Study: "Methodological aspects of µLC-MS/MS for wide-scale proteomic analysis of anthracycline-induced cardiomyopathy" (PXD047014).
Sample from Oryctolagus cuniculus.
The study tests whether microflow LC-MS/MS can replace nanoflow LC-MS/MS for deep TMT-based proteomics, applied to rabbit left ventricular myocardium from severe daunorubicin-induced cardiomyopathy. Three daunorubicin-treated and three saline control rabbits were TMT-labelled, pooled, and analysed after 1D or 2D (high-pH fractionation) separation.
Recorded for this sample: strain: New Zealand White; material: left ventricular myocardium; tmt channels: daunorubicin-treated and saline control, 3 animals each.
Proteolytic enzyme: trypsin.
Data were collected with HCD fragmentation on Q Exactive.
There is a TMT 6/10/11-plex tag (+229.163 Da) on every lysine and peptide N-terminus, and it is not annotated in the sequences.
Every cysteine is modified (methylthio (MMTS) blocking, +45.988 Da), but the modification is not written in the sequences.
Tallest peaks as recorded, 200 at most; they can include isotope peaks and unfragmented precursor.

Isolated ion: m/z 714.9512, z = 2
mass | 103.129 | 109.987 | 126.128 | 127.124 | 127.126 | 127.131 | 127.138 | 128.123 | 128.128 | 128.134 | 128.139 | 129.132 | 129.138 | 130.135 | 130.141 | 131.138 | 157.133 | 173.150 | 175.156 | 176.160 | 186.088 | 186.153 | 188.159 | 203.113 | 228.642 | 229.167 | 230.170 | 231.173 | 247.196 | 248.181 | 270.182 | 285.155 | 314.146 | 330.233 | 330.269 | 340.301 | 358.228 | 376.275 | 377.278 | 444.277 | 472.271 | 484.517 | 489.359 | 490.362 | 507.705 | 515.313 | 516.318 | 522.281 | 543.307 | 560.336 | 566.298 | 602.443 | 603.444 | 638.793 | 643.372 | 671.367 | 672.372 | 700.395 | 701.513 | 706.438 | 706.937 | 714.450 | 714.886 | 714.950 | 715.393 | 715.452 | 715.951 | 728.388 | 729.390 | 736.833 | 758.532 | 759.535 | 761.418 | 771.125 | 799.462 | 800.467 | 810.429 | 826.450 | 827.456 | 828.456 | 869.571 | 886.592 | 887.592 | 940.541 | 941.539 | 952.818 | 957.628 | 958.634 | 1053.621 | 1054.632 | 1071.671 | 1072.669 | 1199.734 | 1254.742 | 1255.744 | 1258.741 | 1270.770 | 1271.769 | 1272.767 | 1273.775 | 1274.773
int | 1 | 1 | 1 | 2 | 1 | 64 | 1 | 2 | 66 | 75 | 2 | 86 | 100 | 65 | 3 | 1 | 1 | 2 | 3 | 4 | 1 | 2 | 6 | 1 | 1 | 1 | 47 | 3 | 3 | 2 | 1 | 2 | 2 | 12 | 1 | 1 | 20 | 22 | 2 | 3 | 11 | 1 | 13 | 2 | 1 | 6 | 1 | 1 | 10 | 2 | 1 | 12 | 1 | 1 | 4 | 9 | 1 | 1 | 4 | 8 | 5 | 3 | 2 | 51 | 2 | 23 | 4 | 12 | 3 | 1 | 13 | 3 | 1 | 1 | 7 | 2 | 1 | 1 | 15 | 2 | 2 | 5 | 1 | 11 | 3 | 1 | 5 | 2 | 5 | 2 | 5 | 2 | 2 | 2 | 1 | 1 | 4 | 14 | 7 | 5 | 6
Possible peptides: {"QNAQGVLLK": "firm, 99%"}
Modifications: only the fixed ones
Elemental formula: C58[13C]8H115N15[15N]2O17
Calculated mass: 1427.8866 Da
Precursor error: +0.9 ppm
Share of listed intensity explained: 90%
From protein: Laminin subunit beta 1 (LAMB1, G1T7X6)
Residues: 1427-1435
Residues the ladder does not order: none
Ion assignments: reporter (129.14) | reporter (129.13) | reporter (128.13) | reporter (128.13) | reporter (130.14) | reporter (127.13) | prec^2+ (714.95) | intact tag (230.17) | prec^2+ isotope (715.45) | y1 (376.28) | b1 (358.23) | b6 (827.46) | y2 (489.36) | y5 (758.53) | y3 (602.44) | a1 (330.23) | b5 (728.39) | b2 (472.27) | b7 (940.54) | b3 (543.31) | b4 (671.37) | prec-17^2+ (706.44) | a6 (799.46) | a3 (515.31) | prec-17^2+ isotope (706.94) | y7 (957.63) | y6 (886.59) | b8 (1053.62) | y8 (1071.67) | a4 (643.37) | y4 (701.51) | prec^2+ 2nd isotope (715.95) | b5 isotope (729.39) | a2 (444.28) | intact tag isotope (231.17) | y5 isotope (759.54) | reporter (130.14) | b7 isotope (941.54) | b6 isotope (828.46) | reporter (128.14) | int(NAQ) (314.15) | y6-17 (869.57) | y2 isotope (490.36) | reporter (128.12) | int(QGV) (285.16) | b8 isotope (1054.63) | a6 isotope (800.47) | y7 isotope (958.63) | y1 isotope (377.28) | y8 isotope (1072.67) | reporter (127.12) | reporter (127.13) | b6-17 (810.43) | b4 isotope (672.37) | int(GVL) (270.18) | y6 isotope (887.59) | a5 (700.40) | reporter (131.14) | y3 isotope (603.44) | reporter (127.14) | int(NA) (186.09) | a3 isotope (516.32) | reporter (126.13)